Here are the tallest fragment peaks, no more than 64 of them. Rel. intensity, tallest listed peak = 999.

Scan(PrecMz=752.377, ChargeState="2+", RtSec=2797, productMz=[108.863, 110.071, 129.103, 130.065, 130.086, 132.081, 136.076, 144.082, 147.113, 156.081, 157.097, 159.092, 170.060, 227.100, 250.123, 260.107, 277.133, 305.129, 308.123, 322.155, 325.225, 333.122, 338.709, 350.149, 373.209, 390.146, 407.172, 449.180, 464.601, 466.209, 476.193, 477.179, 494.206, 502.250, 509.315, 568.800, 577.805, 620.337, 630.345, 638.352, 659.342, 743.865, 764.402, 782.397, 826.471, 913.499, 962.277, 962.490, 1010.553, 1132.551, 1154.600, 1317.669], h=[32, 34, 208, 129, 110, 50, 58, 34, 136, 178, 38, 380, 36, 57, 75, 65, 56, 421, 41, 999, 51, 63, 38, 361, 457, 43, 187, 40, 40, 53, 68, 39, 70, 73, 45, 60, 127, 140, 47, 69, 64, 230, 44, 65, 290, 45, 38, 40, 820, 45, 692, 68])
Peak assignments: {"y1 +K": 147.113, "y3 +PE": 373.209, "y4 +E": 502.250, "y5 +K": 630.345, "y7 +PV": 826.471, "y8 +S": 913.499, "y9 +P": 1010.553, "y11 +GS": 1154.600, "y11²⁺": 577.805, "y12 +Y": 1317.669, "y12²⁺": 659.342, "b2 +WY": 350.149, "b3 +G": 407.172, "b4 +S": 494.206, "y1-H2O": 129.103, "y1-NH3": 130.086, "y11-H2O²⁺": 568.800, "b4-H2O": 476.193, "a2": 322.155, "a4": 466.209, "parent-NH3²⁺": 743.865, "int(YGS)": 308.123, "int(PVK)": 325.225, "int(PSPVKE)": 638.352, "imm. Y": 136.076, "imm. W": 159.092}
Suggested sequence: WYGSPSPVKEPEK (99%)
Monoisotopic mass: 1502.7405 Da | Intensity explained: 75% | Bonds covered: 10 of 12 | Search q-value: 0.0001 | Observed mass: 1502.739 Da

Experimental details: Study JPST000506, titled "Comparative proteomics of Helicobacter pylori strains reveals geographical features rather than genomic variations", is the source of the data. Sample details: organism: Helicobacter pylori. Digest: trypsin.